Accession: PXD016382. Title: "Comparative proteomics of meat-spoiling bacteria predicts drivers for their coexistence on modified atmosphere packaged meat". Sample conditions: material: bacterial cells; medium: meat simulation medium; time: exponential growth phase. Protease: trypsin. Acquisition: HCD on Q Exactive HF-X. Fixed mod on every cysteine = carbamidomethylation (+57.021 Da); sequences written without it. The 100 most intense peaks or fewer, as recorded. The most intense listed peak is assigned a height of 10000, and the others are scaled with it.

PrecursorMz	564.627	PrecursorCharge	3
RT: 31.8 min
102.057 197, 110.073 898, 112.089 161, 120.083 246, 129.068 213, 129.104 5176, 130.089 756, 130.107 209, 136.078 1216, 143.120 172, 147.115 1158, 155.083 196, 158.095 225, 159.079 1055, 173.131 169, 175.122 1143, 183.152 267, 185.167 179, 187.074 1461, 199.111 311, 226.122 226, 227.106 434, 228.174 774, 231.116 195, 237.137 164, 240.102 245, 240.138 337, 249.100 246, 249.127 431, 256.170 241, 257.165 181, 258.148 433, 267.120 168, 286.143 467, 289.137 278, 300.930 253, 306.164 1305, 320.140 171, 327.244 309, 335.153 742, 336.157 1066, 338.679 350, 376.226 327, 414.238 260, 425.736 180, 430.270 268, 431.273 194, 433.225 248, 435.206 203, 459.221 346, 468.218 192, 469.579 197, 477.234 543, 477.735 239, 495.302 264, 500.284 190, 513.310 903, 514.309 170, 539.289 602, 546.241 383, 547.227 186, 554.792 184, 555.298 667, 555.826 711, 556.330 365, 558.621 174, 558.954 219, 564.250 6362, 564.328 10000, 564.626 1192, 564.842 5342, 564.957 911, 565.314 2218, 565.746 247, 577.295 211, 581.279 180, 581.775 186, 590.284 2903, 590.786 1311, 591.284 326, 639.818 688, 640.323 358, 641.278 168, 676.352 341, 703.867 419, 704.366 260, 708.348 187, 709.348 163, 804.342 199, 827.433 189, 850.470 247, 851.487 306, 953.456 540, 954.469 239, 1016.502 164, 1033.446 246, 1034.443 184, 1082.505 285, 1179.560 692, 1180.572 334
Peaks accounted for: y1 +K 147.115, y3 +TQ 376.226, y4 +Y 539.289, y5 +H 676.352, y5^2 338.679, y8 +GGY 953.456, y8^2 477.234, y9 +E 1082.505, y10 +P 1179.560, y10^2 590.284, y11^2 +V 639.818, y12^2 +K 703.867, y12^3 469.579, b2 +DA 187.074, b3 +V 286.143, b4 +K 414.238, b5 +V 513.310, b11^2 577.295, y1-18 129.104, y1-17 130.089, y2-18 257.165, y10-18^2 581.279, y10-17^2 581.775, b4-17^2 199.111, b5-18 495.302, a2 159.079, a3 258.148, precursor-18^3 558.621, precursor-17^3 558.954, precursor^3 564.626, internal PE 227.106, internal VK 228.174, internal VKV 327.244, internal PEGGYH 641.278, immonium E 102.057, immonium H 110.073, immonium Y 136.078, y1-18 13C 130.107, y8^2 13C 477.735, b5 13C 514.309, precursor^3 13C 564.957, y10^2 13C 590.786, y10^2 13C2 591.284, y11^2 13C 640.323, y12^2 13C 704.366, y10 13C 1180.572
Sequence: DAVKVPEGGYHYTQK
Assignment confidence: confident
Mods: none
Calculated mass: 1690.8315 Da
Explained intensity: 44%
Bond coverage: 10 of 14
Precursor neutral mass: 1690.859 Da
Order not fixed by the main ion series: D1-A2, G8-Y10, T13-Q14